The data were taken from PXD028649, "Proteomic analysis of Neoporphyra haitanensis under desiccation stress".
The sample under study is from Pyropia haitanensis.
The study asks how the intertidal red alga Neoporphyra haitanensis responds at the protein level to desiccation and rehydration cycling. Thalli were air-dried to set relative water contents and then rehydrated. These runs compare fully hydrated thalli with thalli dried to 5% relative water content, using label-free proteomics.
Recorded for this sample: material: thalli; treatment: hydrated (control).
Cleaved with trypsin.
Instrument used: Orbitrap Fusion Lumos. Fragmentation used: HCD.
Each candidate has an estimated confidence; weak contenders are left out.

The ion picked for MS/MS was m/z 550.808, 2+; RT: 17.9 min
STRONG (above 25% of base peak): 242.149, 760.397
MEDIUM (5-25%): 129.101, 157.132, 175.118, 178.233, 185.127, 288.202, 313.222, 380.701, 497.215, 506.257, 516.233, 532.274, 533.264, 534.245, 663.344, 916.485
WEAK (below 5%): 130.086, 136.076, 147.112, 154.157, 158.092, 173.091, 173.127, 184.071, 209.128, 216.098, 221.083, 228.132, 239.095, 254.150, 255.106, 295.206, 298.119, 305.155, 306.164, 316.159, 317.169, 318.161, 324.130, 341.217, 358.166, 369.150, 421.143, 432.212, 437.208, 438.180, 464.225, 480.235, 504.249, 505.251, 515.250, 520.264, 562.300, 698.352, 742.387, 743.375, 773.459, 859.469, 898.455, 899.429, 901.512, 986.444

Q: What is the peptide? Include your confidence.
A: ALGVPTNSSVR - 0.99

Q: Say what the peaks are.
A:
157.13: a2
158.09: y1-NH3
175.12: y1
185.13: b2
216.10: internal-TN
242.15: b3
254.15: internal-GVP
313.22: a4
341.22: b4
380.70: y7(2+)
562.30: y5
663.34: y6
742.39: y7-H2O
743.38: y7-NH3
760.40: y7
859.47: y8
916.49: y9

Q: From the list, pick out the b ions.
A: b2, b3 and b4.

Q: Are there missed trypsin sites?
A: None were missed.